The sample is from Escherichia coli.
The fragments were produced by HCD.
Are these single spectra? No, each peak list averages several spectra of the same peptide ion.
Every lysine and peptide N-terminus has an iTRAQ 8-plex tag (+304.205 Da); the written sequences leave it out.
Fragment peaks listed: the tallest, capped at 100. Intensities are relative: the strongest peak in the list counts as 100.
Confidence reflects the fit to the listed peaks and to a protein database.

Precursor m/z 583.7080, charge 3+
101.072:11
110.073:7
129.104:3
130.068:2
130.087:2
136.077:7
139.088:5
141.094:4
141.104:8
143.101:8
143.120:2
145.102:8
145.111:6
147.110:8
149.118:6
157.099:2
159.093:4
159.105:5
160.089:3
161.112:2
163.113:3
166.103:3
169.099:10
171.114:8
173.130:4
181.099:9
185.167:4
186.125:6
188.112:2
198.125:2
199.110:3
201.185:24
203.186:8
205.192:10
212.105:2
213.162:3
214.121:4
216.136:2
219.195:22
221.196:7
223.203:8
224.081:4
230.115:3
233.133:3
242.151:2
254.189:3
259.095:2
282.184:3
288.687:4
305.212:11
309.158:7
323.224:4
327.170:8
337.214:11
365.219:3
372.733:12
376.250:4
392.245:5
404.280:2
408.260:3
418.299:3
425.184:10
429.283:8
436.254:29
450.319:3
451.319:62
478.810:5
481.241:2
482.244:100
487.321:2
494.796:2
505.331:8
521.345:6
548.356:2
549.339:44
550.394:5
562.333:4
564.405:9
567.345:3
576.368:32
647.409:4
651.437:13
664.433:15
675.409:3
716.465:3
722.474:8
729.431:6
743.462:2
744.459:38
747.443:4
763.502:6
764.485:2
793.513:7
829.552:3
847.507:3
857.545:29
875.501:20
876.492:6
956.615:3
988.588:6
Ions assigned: y1 (451.319); y2 (564.405); y3 (651.437); y4 (722.474); y5 (793.513); b1 (392.245); b2 (505.331); b3 (576.368); b5 (744.459); b6 (857.545); b7 (956.615); b2-H2O (487.321); a5 (716.465); a6 (829.552); int. AAS-H2O (212.105); int. AAS (230.115); int. VAA (242.151); int. LAP (282.184); cleaved tag (305.212)
Match: SLAPAIVAASIK [99%]
Mods: only the fixed ones
Backbone bonds with an ion: 10 of 11
From protein: 2-amino-3-ketobutyrate coenzyme A ligase (kbl, P0AB77)
Organism: Escherichia coli